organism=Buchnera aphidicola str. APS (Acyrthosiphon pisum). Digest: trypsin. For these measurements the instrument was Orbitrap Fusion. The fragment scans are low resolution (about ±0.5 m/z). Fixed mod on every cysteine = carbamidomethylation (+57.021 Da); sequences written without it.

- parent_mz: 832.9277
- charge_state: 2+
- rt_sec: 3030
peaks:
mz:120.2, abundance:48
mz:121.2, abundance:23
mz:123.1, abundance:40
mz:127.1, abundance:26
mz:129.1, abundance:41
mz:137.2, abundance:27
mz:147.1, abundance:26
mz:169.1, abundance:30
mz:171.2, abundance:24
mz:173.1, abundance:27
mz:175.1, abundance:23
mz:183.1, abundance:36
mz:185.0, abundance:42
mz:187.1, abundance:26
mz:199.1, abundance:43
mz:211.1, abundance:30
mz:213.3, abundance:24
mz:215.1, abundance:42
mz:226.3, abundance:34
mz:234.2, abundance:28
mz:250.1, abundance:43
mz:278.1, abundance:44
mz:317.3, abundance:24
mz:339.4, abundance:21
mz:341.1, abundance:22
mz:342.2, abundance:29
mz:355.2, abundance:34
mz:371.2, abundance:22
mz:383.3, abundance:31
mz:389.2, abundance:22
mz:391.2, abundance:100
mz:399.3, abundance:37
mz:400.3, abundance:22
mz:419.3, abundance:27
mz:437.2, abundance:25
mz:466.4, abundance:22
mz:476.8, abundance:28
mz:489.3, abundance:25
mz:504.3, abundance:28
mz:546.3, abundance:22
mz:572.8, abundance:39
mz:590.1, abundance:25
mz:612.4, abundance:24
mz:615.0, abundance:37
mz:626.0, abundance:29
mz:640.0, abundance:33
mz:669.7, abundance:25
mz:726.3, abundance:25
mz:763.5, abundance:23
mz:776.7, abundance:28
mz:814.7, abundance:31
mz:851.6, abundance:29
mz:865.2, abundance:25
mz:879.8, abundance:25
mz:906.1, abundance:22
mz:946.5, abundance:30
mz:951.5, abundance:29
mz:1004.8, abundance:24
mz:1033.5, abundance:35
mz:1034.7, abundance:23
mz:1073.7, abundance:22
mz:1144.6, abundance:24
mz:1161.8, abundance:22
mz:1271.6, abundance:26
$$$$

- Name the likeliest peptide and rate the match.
  1. NYLLQSIDDAINASK (confidence 99%)

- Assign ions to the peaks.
  147.1  y1+
234.2  y2+
419.3  y4+
946.5  y9+
1033.5  y10+
1161.8  y11+
278.1  b2+
391.2  b3+
504.3  b4+
129.1  y1-H2O+
1144.6  y11-NH3+
250.1  a2+
1034.7  y10+ 13C

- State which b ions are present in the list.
  b2, b3 and b4.

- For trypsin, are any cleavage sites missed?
  It has none.

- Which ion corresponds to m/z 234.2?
  m/z 234.2 represents y2+, namely the last 2 residues (SK), charge 1+.